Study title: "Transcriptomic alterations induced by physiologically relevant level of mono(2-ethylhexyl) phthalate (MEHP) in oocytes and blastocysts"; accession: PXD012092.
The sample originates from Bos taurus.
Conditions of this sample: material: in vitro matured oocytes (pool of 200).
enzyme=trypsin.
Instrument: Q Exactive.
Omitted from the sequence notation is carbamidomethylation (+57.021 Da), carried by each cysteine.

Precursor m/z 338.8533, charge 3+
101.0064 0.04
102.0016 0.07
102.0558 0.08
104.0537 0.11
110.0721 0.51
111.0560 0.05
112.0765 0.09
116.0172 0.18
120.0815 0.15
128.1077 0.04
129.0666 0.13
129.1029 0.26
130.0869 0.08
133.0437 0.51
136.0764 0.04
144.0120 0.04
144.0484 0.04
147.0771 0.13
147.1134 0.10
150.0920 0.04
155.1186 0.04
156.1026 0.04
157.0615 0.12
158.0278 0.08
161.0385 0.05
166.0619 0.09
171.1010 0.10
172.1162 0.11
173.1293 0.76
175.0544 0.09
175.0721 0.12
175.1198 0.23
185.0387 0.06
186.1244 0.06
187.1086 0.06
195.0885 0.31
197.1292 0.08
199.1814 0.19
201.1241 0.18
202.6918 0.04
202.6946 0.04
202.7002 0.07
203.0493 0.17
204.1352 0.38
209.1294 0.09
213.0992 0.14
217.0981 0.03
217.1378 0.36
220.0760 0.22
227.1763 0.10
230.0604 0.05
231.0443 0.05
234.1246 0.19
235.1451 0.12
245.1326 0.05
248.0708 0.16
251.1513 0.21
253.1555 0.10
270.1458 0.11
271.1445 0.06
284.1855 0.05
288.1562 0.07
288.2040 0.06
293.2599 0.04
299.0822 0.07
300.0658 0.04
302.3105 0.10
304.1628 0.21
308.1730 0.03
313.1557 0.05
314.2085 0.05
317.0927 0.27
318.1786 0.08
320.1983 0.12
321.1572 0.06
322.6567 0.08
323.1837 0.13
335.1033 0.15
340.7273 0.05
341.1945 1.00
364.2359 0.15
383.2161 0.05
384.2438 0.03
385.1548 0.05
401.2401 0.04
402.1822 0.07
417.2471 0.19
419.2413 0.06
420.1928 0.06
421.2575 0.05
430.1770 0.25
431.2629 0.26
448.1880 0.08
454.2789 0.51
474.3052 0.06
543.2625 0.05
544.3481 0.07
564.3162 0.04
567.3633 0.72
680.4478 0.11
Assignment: CSSILIHGK (confidence 99%)
Modifications: only the fixed ones
Theoretical neutral mass: 1013.5328 Da
Error: +5.2 ppm
Explained intensity: 47%
Protein match: Sodium/potassium-transporting ATPase subunit alpha-1 (ATP1A1, Q08DA1)
Position in protein: 516-524
Species: Bos taurus
Observed mass: 1013.538 Da
Residues the ladder does not order: C1-S2
Peak assignments: {"Imm-H": 110.0721, "y1-H2O": 129.1029, "y1-NH3": 130.0869, "a1": 133.0437, "y1": 147.1134, "y3++": 171.1010, "y2-H2O": 186.1244, "y2-NH3": 187.1086, "y2": 204.1352, "a2": 220.0760, "b2-H2O": 230.0604, "b2": 248.0708, "SSI-H2O internal": 270.1458, "y5++": 284.1855, "SSI internal": 288.1562, "IHG internal": 308.1730, "SIL internal": 314.2085, "b3-H2O": 317.0927, "y3-H2O": 323.1837, "b3": 335.1033, "y6++": 340.7273, "y3": 341.1945, "LIH internal": 364.2359, "y7++": 384.2438, "SSIL internal": 401.2401, "a4": 420.1928, "LIHG internal": 421.2575, "b4-H2O": 430.1770, "b4": 448.1880, "y4": 454.2789, "b5-H2O": 543.2625, "y5": 567.3633, "y6": 680.4478}